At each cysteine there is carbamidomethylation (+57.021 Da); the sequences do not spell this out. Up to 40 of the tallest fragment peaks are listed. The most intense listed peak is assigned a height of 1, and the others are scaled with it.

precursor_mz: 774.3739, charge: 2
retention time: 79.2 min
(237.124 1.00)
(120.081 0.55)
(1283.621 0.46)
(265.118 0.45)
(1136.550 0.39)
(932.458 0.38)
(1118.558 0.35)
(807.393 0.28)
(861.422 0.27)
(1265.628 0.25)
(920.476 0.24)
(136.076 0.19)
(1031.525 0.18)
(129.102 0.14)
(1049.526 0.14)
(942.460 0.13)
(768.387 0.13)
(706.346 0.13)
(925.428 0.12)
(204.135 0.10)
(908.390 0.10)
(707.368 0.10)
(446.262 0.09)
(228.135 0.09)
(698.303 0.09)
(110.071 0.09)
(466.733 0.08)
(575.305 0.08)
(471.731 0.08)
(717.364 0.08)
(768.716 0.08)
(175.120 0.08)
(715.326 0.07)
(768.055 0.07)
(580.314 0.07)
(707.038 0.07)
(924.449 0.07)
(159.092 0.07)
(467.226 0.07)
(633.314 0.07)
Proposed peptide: TYFSELTMELEGK 99%
Chemical formula: C69H106N14O24S
Precursor error: +6.9 ppm
Matched intensity: 59%
Backbone bonds with an ion: 9 of 12
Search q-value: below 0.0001
Species: Mus musculus
Measured neutral mass: 1546.733 Da
Order not fixed by the main ion series: T1-Y2, L10-E11, G12-K13
Assignments: 120.081 -> imm(F) | 129.102 -> y1-H2O | 136.076 -> imm(Y) | 204.135 -> y2 | 237.124 -> a2 | 265.118 -> b2 | 446.262 -> y4 | 575.305 -> y5 | 633.314 -> y11-H2O²⁺ | 706.346 -> y6 | 715.326 -> y12-NH3²⁺ | 807.393 -> y7 | 920.476 -> y8 | 1049.526 -> y9 | 1136.550 -> y10 | 1283.621 -> y11

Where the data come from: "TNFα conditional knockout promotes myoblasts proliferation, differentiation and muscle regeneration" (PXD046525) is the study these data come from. The material is from Mus musculus. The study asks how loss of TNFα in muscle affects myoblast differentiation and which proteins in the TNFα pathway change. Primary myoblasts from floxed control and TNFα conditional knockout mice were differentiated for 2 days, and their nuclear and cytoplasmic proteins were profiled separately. The sample: material: primary myoblasts; genotype: floxed control (Tnf flox); time: 2 days differentiation; extract: nuclear protein fraction. Cleavage enzyme: trypsin. Acquisition: HCD on Orbitrap Exploris 480.